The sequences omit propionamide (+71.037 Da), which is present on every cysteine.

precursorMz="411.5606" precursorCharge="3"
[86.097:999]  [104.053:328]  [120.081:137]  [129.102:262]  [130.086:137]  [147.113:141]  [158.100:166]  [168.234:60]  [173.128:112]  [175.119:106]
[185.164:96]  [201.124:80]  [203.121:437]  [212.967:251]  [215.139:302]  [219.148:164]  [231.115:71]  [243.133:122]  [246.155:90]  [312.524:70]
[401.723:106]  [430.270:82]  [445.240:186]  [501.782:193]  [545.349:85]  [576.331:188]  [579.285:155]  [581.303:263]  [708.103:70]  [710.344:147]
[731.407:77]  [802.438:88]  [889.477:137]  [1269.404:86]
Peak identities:
| m/z | ion |
|---|---|
| 147.113 | y(1) +K |
| 731.407 | y(7) |
| 802.438 | y(8) +A |
| 401.723 | y(8)^2 |
| 889.477 | y(9) +S |
| 445.240 | y(9)^2 |
| 501.782 | y(10)^2 +L |
| 231.115 | b(2) +MV |
| 129.102 | y(1)-H2O |
| 130.086 | y(1)-NH3 |
| 203.121 | a(2) |
| 173.128 | internal LS-CO |
| 201.124 | internal LS |
| 86.097 | L/I immonium |
| 104.053 | M immonium |
Candidate sequences:
1. MVLSAADKGNVK	99%
Calculated mass: 1231.6595 Da
Mass error: +0.4 ppm
Share of listed intensity explained: 56%
Bonds covered: 5 of 11
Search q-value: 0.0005
Order not fixed by the main ion series: M1-V2, A6-V11

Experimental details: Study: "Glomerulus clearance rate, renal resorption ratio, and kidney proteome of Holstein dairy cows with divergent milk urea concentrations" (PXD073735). Species of origin: Bos taurus. Conditions of this sample: strain: German Holstein; material: kidney cortex and medulla; medium: total mixed ration, 15% crude protein. The digesting enzyme was trypsin. Data were collected on Q Exactive HF.